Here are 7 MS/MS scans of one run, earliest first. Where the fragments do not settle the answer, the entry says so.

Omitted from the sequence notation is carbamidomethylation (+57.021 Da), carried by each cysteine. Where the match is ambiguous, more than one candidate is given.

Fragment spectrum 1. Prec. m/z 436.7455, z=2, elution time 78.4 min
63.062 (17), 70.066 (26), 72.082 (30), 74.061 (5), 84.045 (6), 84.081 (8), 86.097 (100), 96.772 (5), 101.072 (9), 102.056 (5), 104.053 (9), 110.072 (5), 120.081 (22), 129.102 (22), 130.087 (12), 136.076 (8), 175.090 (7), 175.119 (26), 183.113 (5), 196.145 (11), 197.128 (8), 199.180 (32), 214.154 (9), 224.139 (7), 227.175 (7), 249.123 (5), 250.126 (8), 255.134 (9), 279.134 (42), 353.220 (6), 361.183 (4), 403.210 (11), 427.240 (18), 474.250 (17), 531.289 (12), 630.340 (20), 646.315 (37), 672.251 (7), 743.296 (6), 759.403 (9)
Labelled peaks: 86.097: imm L/I; 646.315: y6; 199.180: a2; 72.082: imm V; 175.119: y1; 531.289: y5; 759.403: y7; 227.175: b2; 361.183: y3
Shortlist: {"ILDAVADR": 0.85}
PTMs: none

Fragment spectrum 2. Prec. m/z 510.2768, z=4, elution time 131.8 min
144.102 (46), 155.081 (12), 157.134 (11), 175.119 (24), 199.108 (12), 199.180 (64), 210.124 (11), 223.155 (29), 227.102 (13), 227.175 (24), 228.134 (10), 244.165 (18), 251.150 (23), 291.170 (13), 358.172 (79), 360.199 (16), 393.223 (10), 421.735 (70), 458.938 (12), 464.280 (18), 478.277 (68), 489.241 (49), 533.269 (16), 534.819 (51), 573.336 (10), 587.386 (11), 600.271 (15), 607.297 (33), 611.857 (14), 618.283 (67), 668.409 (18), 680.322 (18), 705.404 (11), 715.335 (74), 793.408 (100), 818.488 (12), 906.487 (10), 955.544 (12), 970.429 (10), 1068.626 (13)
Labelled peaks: none made
Shortlist: not identified

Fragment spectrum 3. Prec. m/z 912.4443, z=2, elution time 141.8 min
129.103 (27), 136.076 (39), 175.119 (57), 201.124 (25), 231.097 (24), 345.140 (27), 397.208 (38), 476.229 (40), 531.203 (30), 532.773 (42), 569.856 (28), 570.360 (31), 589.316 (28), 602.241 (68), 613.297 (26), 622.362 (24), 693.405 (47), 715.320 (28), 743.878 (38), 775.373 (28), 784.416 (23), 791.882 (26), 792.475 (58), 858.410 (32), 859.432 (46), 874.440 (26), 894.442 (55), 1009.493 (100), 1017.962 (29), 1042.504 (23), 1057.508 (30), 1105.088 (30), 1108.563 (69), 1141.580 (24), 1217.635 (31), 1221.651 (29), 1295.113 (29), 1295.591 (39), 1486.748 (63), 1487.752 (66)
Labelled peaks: 175.119: y1; 1057.508: y11-NH3; 775.373: y8; 874.440: y9
Shortlist: {"MSKTSLTEAVAAADSQGR at M+1": 0.50}

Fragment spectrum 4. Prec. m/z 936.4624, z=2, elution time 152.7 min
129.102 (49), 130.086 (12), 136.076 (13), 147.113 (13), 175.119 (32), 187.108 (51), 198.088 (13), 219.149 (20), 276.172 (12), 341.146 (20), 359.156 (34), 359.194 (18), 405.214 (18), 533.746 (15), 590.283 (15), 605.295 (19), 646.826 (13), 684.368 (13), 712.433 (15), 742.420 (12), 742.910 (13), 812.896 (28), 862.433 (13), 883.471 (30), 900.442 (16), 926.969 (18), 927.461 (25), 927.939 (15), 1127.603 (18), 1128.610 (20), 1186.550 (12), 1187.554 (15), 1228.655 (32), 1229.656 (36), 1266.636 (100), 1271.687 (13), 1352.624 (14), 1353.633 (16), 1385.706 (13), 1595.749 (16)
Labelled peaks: 129.102: y1-H2O; 405.214: b3; 359.194: y3; 1353.633: y12 13C; 590.283: b10-NH3(2+); 1352.624: y12; 646.826: b11-NH3(2+); 147.113: y1; 136.076: imm Y; 276.172: b2; 130.086: y1-NH3
Shortlist: {"FKEISEAYEVLSDPDK at M+2": 0.70}

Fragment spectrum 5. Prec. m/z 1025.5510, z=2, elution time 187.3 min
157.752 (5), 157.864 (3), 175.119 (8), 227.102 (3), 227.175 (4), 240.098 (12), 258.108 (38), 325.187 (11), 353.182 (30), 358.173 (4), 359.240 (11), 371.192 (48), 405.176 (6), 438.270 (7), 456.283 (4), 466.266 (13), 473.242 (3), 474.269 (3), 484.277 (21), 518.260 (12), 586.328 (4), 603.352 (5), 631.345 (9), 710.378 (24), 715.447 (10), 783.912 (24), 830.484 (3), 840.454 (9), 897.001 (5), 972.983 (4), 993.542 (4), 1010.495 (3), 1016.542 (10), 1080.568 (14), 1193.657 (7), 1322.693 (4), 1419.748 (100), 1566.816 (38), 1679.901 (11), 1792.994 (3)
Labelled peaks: none made
Shortlist: no confident match

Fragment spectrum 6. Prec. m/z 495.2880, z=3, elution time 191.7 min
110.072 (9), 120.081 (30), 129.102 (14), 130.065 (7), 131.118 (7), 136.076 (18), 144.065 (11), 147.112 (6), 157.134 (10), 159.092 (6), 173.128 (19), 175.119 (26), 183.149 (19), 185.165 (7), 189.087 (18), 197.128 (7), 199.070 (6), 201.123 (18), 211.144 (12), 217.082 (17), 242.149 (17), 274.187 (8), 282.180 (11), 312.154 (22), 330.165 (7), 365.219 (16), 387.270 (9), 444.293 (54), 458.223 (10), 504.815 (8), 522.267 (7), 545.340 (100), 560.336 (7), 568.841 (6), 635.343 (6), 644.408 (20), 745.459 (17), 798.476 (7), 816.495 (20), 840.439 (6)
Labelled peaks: none made
Shortlist: unknown

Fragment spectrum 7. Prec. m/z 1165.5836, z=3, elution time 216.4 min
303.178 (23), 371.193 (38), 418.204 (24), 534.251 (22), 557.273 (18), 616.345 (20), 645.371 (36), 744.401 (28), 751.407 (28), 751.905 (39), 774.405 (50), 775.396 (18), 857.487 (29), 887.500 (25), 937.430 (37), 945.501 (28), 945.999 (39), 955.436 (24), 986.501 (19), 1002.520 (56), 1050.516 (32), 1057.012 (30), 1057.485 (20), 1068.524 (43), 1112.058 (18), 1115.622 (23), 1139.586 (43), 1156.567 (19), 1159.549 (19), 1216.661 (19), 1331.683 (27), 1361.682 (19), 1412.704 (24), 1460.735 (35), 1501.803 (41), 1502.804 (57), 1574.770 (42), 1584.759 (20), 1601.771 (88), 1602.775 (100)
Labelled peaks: 1602.775: y30-H2O(2+); 1002.520: y10; 774.405: y8; 1574.770: y15; 371.193: b4; 645.371: y7; 1460.735: b14; 1331.683: y13; 887.500: y9; 1115.622: y11; 1159.549: p-NH3(3+); 1361.682: b13; 1216.661: y12; 557.273: b5
Shortlist: {"VGDVWVGSEHPVVVQSMINEDTLDIEGATAGIR at M+1": 0.90}
PTMs: none; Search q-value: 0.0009

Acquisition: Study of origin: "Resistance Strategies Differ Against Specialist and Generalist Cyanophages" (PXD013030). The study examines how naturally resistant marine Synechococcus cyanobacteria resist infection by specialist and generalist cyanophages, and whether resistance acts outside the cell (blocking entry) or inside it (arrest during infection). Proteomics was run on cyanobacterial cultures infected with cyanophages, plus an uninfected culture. Proteins were digested with trypsin. Acquired on Q Exactive with HCD.